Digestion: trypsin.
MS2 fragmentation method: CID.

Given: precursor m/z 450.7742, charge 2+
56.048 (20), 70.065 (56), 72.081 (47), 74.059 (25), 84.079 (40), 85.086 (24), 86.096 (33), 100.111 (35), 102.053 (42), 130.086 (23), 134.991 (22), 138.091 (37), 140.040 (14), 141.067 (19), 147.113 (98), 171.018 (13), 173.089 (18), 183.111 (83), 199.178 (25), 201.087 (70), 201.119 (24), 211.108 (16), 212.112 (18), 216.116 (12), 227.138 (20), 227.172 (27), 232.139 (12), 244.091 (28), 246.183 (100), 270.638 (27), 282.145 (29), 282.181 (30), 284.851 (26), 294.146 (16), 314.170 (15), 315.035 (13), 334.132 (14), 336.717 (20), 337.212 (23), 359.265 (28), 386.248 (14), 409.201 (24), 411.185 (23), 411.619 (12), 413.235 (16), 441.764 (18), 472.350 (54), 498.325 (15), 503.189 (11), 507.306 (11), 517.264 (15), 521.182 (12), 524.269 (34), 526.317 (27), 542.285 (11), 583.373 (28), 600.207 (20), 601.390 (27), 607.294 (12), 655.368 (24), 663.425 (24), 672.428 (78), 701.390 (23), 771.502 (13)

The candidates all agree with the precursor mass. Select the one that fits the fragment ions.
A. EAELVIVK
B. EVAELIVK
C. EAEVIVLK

Answer: B
Matched b and y ion counts: 8 for A, 11 for B and 7 for C.

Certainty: high
Annotated peaks: 72.081: V immonium, 86.096: L/I immonium, 102.053: a1, 130.086: y1-NH3, 147.113: y1, 201.087: internal AE, 201.119: a2, 211.108: b2-H2O, 246.183: y2, 282.145: b3-H2O, 314.170: internal AEL, 336.717: y6^2, 359.265: y3, 386.248: y7^2, 411.185: b4-H2O, 441.764: prec-H2O^2, 472.350: y4, 524.269: b5-H2O, 542.285: b5, 583.373: y5-H2O, 601.390: y5, 655.368: b6, 672.428: y6, 771.502: y7